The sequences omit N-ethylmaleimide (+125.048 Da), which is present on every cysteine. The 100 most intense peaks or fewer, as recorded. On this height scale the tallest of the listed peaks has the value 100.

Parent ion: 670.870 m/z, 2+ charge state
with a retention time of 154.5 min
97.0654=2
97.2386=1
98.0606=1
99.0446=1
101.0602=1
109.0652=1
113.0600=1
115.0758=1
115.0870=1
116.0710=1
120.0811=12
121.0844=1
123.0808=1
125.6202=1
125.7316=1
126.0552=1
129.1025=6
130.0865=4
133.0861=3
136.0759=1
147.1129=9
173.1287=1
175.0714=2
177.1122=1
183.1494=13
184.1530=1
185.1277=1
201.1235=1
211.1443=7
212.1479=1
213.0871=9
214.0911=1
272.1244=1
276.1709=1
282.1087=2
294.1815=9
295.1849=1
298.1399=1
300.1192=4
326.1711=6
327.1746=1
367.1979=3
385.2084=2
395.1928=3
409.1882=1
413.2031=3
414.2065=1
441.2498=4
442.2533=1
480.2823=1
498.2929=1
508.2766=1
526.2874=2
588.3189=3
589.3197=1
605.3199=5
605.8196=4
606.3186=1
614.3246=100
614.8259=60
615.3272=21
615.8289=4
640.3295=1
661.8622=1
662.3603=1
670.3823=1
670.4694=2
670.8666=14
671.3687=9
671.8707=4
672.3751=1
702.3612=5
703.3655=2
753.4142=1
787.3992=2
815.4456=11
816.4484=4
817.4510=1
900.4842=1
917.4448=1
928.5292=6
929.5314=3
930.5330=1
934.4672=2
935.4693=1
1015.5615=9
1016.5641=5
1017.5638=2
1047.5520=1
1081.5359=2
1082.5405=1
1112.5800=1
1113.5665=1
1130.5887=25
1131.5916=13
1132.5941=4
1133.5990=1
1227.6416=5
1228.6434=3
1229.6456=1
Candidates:
1. LPN[Deamidated]SILNFFFK	very strong, 99%
Modifications: deamidation on N3; Chemical formula: C67H97N13O16; Calculated monoisotopic mass: 1339.7176 Da; Backbone bonds with an ion: 10 of 10; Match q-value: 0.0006; Residues whose order the peaks leave open: none
Peak annotations: 120.0811 -> imm(F), 121.0844 -> imm(F) M+1, 129.1025 -> y1-H2O, 130.0865 -> y1-NH3, 147.1129 -> y1, 173.1287 -> int. SI-CO, 183.1494 -> a2, 184.1530 -> a2 M+1, 201.1235 -> int. SI, 211.1443 -> b2, 212.1479 -> b2 M+1, 213.0871 -> int. PN[Deamidated], 214.0911 -> int. PN[Deamidated] M+1, 276.1709 -> y2-H2O, 282.1087 -> int. PN[Deamidated]S-H2O, 294.1815 -> y2, 295.1849 -> y2 M+1, 300.1192 -> int. PN[Deamidated]S, 326.1711 -> b3, 327.1746 -> b3 M+1, 385.2084 -> a4, 395.1928 -> b4-H2O, 409.1882 -> int. NFF, 413.2031 -> b4, 414.2065 -> b4 M+1, 441.2498 -> y3, 442.2533 -> y3 M+1, 498.2929 -> a5, 526.2874 -> b5, 588.3189 -> y4, 589.3197 -> y4 M+1, 605.3199 -> y10-H2O^2, 605.8196 -> y10-H2O^2 M+1, 606.3186 -> y10-H2O^2 M+2, 614.3246 -> y10^2, 614.8259 -> y10^2 M+1, 615.3272 -> y10^2 M+2, 615.8289 -> y10^2 M+3, 640.3295 -> int. PN[Deamidated]SILN, 661.8622 -> precursor-H2O^2, 662.3603 -> precursor-H2O^2 M+1, 670.8666 -> precursor^2, 671.3687 -> precursor^2 M+1, 671.8707 -> precursor^2 M+2, 672.3751 -> precursor^2 M+3, 702.3612 -> y5, 703.3655 -> y5 M+1, 753.4142 -> b7, 815.4456 -> y6, 816.4484 -> y6 M+1, 817.4510 -> y6 M+2, 900.4842 -> b8, 928.5292 -> y7, 929.5314 -> y7 M+1, 930.5330 -> y7 M+2, 1015.5615 -> y8, 1016.5641 -> y8 M+1, 1017.5638 -> y8 M+2, 1047.5520 -> b9, 1112.5800 -> y9-H2O, 1113.5665 -> y9-NH3, 1130.5887 -> y9, 1131.5916 -> y9 M+1, 1132.5941 -> y9 M+2, 1133.5990 -> y9 M+3, 1227.6416 -> y10, 1228.6434 -> y10 M+1, 1229.6456 -> y10 M+2

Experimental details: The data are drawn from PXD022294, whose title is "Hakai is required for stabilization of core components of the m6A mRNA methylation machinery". Organism of origin: Drosophila melanogaster. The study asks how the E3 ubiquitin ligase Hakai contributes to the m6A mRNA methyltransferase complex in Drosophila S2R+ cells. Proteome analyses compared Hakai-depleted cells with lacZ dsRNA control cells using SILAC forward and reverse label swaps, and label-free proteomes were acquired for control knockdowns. The proteins underwent trypsin digestion. The spectra come from Q Exactive Plus, and fragmentation was by HCD.